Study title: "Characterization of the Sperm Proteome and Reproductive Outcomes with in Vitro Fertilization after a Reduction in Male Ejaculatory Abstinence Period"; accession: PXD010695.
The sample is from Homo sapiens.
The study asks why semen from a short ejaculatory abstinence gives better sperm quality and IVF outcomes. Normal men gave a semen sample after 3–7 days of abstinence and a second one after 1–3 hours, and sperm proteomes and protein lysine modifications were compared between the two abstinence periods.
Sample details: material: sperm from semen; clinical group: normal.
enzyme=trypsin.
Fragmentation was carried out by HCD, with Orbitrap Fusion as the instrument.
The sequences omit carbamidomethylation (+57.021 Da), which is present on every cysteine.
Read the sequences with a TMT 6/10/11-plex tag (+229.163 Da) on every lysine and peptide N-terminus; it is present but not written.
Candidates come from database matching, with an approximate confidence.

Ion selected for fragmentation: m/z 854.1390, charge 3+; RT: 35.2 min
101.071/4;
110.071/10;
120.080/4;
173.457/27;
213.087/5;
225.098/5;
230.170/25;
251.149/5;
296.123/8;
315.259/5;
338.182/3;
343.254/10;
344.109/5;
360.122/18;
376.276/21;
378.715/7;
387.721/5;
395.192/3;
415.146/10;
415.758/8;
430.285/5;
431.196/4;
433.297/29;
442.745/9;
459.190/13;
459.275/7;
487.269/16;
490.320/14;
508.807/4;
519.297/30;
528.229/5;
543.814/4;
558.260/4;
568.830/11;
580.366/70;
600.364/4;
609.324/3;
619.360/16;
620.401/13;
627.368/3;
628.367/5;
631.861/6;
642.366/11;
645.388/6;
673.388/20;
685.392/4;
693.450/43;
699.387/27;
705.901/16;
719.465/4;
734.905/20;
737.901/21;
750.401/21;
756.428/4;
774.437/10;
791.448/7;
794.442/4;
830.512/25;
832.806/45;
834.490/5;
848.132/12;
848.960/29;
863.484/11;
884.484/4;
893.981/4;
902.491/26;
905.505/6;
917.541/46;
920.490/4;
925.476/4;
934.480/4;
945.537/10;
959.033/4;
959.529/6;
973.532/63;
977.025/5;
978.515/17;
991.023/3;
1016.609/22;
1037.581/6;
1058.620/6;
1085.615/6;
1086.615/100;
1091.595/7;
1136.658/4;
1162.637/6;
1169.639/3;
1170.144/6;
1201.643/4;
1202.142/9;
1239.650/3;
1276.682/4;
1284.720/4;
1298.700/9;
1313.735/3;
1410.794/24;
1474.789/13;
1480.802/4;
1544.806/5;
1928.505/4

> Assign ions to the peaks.
y1 = 376.276, y2 = 433.297, y3 = 580.366, y4 = 693.450, y5 = 830.512, y5^2 = 415.758, y6 = 917.541, y6^2 = 459.275, y7 = 1016.609, y7^2 = 508.807, y9^2 = 631.861, y11 = 1474.789, y11^2 = 737.901, y12^2 = 794.442, b1 = 343.254, b2 = 430.285, b4 = 673.388, b5 = 774.437, b6 = 902.491, b7 = 973.532, b8 = 1086.615, b10 = 1298.700, b12 = 1544.806, b15^2 = 934.480, b16^2 = 991.023, y10-CH4SO = 1313.735, y11-CH4SO = 1410.794, y11-CH4SO^2 = 705.901, b5-H2O = 756.428, b6-H2O = 884.484, b12-CH4SO = 1480.802, b15-H2O^2 = 925.476, a1 = 315.259, a4 = 645.388, a7 = 945.537, a8 = 1058.620, precursor-CH4SO^3 = 832.806, precursor-H2O^3 = 848.132, internal-PD = 213.087, internal-SH = 225.098, internal-HL = 251.149, internal-SHL = 338.182, internal-PDM(ox) = 360.122, internal-PDM(ox)V = 459.190, internal-PDM(ox)VV = 558.260, Q immonium = 101.071, H immonium = 110.071, F immonium = 120.080, whole tag = 230.170

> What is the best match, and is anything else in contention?
ISGWTQALPDM(ox)VVSHLFGK
Match probability: 99%

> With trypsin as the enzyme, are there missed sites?
Missed cleavages: none.

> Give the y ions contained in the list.
y1, y2, y3, y4, y5, y6, y7, y9, y11 and y12.

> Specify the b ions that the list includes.
b1, b2, b4, b5, b6, b7, b8, b10, b12, b15 and b16.